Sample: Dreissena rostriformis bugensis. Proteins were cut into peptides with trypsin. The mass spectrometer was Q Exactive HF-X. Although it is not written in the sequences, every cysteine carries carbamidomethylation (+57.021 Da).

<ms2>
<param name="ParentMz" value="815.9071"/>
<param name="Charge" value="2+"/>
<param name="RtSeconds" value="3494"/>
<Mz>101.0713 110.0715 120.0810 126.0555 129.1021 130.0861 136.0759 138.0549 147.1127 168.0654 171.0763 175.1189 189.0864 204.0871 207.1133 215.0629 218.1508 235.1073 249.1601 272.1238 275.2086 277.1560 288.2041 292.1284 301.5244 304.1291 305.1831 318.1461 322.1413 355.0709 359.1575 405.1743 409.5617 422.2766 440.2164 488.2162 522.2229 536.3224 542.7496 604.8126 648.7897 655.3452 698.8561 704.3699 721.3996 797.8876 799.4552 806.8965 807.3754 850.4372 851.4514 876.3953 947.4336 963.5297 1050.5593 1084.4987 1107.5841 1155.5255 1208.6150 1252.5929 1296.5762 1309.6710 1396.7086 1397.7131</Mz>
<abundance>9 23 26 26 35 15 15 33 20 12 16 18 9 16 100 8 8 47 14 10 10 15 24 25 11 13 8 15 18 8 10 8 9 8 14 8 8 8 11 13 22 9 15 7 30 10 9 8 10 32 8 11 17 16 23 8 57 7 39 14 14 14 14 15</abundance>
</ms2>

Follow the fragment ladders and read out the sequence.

With m/z 815.9071 and charge 2+, the precursor has a neutral mass of 1629.800 Da.

Take water plus a proton (19.018) as the start and read the y series from the C-terminus:
y1 147.1127: +128.0949 = K
y2 275.2086: +128.0959 = K
y3 422.2766: +147.0680 = F
y4 536.3224: +114.0458 = N
y6 721.3996: +185.0772 = perhaps A + N, or G + Q (order unknown)
y7 850.4372: +129.0376 = E
y8 963.5297: +113.0925 = L/I
y9 1050.5593: +87.0296 = S
y10 1107.5841: +57.0248 = G
y11 1208.6150: +101.0309 = T
y12 1309.6710: +101.0560 = T
y13 1396.7086: +87.0376 = S
Step from the last y ion to MH+: 234.10 = perhaps A + Y, or F + S, or H + P (order unknown)

Here is the b series, read from the N-terminus and starting from a proton (1.007):
b2 235.1073: +234.1000 = perhaps A + Y, or F + S, or H + P (order unknown)
b3 322.1413: +87.0340 = S

From these steps alone: <gap 234.1000>STTGSLE<gap 185.0772>NFKK. Mass does not tell L from I, so L stands for either.

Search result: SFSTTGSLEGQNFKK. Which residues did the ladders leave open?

The gap of 234.1000 is SF, calculated 234.100.
The gap of 185.0772 is GQ, calculated 185.080.
Whole peptide: calculated 1629.800 Da, measured 1629.800.

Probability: 0.99
Peak assignments: 207.1133 [a2], 1107.5841 [y10], 235.1073 [b2], 1208.6150 [y11], 129.1021 [y1-H2O], 850.4372 [y7], 721.3996 [y6], 120.0810 [imm F], 1050.5593 [y9], 147.1127 [y1], 322.1413 [b3], 963.5297 [y8], 171.0763 [int(ST-H2O)], 130.0861 [y1-NH3], 1397.7131 [y13 iso1], 698.8561 [y13++], 1396.7086 [y13], 1309.6710 [y12], 304.1291 [b3-H2O], 604.8126 [y11++], 275.2086 [y2], 189.0864 [int(ST)], 101.0713 [imm Q], 655.3452 [y12++], 806.8965 [precursor-H2O++], 536.3224 [y4], 405.1743 [b4-H2O], 422.2766 [y3], 704.3699 [y6-NH3]